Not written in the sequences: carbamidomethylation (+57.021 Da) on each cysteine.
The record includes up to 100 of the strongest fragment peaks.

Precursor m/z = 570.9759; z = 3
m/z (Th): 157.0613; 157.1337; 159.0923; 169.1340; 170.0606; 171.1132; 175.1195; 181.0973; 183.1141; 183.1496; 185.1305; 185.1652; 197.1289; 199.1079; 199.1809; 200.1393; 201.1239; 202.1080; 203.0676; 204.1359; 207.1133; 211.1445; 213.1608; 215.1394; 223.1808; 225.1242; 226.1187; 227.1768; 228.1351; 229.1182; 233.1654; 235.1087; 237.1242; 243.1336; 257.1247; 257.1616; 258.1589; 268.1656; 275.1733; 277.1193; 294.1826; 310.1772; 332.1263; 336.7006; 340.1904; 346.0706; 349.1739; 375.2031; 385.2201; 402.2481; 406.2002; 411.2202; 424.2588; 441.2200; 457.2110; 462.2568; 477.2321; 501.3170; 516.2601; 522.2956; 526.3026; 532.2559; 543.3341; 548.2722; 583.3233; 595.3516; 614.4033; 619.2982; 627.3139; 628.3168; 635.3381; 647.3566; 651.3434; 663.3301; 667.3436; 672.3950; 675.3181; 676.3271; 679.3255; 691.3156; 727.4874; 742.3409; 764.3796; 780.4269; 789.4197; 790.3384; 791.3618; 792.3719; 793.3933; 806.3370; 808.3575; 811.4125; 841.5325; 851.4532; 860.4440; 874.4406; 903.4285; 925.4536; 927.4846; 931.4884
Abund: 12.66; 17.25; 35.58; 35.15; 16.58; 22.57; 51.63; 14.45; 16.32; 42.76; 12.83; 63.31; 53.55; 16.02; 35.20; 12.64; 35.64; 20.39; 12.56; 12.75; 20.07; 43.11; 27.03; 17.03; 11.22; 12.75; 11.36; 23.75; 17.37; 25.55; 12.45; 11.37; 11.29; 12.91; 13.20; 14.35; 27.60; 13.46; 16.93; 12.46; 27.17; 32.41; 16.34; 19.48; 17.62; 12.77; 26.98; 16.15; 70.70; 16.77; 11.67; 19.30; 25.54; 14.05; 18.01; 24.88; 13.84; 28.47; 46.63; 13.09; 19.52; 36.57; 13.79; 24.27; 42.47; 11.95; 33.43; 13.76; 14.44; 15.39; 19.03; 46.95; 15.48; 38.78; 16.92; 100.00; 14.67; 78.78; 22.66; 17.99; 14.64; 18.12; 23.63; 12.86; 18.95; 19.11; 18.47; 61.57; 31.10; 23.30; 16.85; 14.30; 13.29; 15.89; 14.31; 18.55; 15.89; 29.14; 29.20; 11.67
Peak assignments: 275.1733: y2; 477.2321: y4; 548.2722: y5; 619.2982: y6; 676.3271: y7; 789.4197: y8; 860.4440: y9; 931.4884: y10; 257.1247: b3; 667.3436: b7; 780.4269: b8; 851.4532: b9; 257.1616: y2-H2O
Match: AGQPLEALAALGAASDQK (confidence 90%)
Chemical formula: C73H123N21O26
Monoisotopic mass: 1709.8948 Da
Precursor mass error: +6.5 ppm
Backbone bonds with an ion: 10 of 17
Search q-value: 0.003

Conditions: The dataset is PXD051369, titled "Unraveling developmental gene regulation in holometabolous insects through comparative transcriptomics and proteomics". The sample originates from Bombyx mori. Sample conditions: material: whole animal; time: pupa, day 3 post-pupation; stage: pupa. The protein sample was treated with trypsin for digestion. Instrument: Orbitrap Exploris 480, HCD.